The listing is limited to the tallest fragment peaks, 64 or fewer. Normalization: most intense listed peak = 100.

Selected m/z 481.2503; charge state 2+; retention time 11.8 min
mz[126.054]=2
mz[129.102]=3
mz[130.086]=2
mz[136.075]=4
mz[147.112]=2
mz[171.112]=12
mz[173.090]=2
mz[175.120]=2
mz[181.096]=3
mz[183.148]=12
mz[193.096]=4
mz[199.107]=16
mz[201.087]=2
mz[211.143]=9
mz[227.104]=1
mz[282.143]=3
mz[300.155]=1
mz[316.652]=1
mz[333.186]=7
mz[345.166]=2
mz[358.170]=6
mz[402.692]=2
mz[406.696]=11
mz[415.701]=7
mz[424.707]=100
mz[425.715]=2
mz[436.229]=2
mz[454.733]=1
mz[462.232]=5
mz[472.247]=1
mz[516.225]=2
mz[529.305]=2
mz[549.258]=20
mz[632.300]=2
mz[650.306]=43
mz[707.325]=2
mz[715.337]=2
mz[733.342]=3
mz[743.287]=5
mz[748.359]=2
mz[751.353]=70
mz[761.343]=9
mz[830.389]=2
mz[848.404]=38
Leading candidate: IPTTSEGTR
Confidence in the match: secure
Calculated monoisotopic mass: 960.4876 Da
Mass error: -1.6 ppm
Cleavages seen: 7 of 8
Neutral mass: 960.486 Da
Residues the ladder does not order: G7-T8
Fragment annotation: 171.11 (internal PT-CO); 175.12 (y1); 181.10 (internal PT-H2O); 183.15 (a2); 199.11 (internal PT); 211.14 (b2); 282.14 (internal PTT-H2O); 300.16 (internal PTT); 316.65 (y6-H2O 2+); 333.19 (y3); 415.70 (y8-H2O 2+); 424.71 (y8 2+); 462.23 (y4); 472.25 (prec-H2O 2+); 516.23 (internal PTTSE); 549.26 (y5); 632.30 (y6-H2O); 650.31 (y6); 733.34 (y7-H2O); 751.35 (y7); 830.39 (y8-H2O); 848.40 (y8)

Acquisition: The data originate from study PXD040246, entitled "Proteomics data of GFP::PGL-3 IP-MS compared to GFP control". The material is from Caenorhabditis elegans. The sample: material: embryos; treatment: heat stress (26 °C); extract: GFP-Trap immunoprecipitation. Proteolytic enzyme: trypsin. Run on Orbitrap Exploris 480, fragmented with HCD.